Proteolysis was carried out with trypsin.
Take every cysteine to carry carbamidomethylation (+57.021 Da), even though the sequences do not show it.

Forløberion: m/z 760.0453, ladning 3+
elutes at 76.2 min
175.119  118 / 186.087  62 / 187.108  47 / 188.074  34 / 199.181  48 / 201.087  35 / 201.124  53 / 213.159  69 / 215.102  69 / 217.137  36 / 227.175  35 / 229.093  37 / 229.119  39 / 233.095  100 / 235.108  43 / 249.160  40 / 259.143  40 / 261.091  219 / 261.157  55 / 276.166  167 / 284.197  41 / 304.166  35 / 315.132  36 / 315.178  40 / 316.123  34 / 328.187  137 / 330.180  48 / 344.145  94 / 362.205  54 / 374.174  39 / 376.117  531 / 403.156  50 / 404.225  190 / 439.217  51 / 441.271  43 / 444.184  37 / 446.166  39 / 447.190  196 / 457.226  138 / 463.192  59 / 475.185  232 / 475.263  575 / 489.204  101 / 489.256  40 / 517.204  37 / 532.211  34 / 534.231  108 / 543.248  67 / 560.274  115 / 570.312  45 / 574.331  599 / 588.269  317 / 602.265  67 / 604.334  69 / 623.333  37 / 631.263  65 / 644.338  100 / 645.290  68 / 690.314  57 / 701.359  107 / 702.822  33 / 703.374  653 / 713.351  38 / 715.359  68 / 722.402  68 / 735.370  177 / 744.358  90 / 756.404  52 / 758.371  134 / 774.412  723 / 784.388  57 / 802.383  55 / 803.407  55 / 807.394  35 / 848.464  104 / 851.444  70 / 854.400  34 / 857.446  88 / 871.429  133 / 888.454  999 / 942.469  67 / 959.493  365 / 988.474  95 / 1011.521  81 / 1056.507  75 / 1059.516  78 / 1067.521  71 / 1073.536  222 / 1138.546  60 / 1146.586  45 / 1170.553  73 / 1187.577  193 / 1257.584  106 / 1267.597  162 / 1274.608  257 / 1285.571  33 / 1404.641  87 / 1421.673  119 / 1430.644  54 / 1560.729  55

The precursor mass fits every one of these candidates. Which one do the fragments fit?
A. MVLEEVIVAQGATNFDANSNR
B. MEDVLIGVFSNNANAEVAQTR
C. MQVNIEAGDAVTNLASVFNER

B, which is MEDVLIGVFSNNANAEVAQTR.

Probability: 0.99
Identified fragments: 175.119: y1; 186.087: int NA; 187.108: int DV-CO; 201.087: int AE; 201.124: int EV-CO; 213.159: int VL; 215.102: int DV; 229.093: int NN; 229.119: int EV; 233.095: a2; 235.108: int FS; 259.143: y2-NH3; 261.091: b2; 276.166: y2; 284.197: int LIG; 304.166: int GVF; 315.132: int NAE; 316.123: int SNN; 328.187: int DVL; 344.145: int EDV; 376.117: b3; 404.225: y3; 441.271: int DVLI; 447.190: a4; 457.226: int EDVL; 463.192: int FSNN; 475.185: b4; 475.263: y4; 560.274: a5; 574.331: y5; 588.269: b5; 701.359: b6; 702.822: y13-NH3++; 703.374: y6; 756.404: y7-H2O; 758.371: b7; 774.412: y7; 857.446: b8; 871.429: y8-NH3; 888.454: y8; 942.469: y9-NH3; 959.493: y9; 1056.507: y10-NH3; 1073.536: y10; 1170.553: y11-NH3; 1187.577: y11; 1257.584: y12-NH3; 1274.608: y12; 1404.641: y13-NH3; 1421.673: y13; 1560.729: y15-NH3
Further peaks fit a co-eluting peptide: ILQHMVETDAEYIMELTNK, charge 3, m/z 760.04; its peaks: 227.175: b2; 261.157: y2; 362.205: y3; 604.334: y5; 623.333: b5; 722.402: b6; 735.370: y6; 851.444: b7; 1011.521: y8; 1067.521: b9; 1267.597: b11